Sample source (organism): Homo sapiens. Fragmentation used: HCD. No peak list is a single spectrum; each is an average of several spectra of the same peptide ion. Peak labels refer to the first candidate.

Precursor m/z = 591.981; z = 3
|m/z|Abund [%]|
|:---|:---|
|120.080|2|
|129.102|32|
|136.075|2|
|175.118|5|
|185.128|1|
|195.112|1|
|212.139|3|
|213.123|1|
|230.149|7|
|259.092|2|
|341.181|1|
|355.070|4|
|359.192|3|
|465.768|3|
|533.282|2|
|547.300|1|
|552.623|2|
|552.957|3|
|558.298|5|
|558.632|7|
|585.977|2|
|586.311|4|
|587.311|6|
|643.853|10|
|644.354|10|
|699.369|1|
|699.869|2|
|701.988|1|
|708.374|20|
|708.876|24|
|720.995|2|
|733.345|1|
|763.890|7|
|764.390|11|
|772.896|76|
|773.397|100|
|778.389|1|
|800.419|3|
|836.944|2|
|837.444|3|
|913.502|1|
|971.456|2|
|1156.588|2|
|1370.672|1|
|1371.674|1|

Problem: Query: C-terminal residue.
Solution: R = arginine.

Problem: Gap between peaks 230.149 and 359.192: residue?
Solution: Taking the difference yields 129.043, in agreement with glutamate (E), residue mass 129.043.

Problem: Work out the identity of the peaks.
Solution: 175.12 y1; 547.30 y4; 465.77 y7^2; 587.31 y9^2; 643.85 y10^2; 708.37 y11^2; 772.90 y12^2; 836.94 y13^2; 558.30 y13^3; 230.15 b2; 359.19 b3; 913.50 y7-17; 1156.59 y9-17; 699.37 y11-18^2; 763.89 y12-18^2; 764.39 y12-17^2; 212.14 b2-18; 213.12 b2-17; 341.18 b3-18; 585.98 precursor-18^3; 586.31 precursor-17^3; 259.09 int. EE; 558.63 y13^3 iso1; 644.35 y10^2 iso1; 699.87 y11-18^2 iso1; 708.88 y11^2 iso1; 773.40 y12^2 iso1; 837.44 y13^2 iso1

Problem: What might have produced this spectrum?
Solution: TKEEINELNRMIQR, 0.99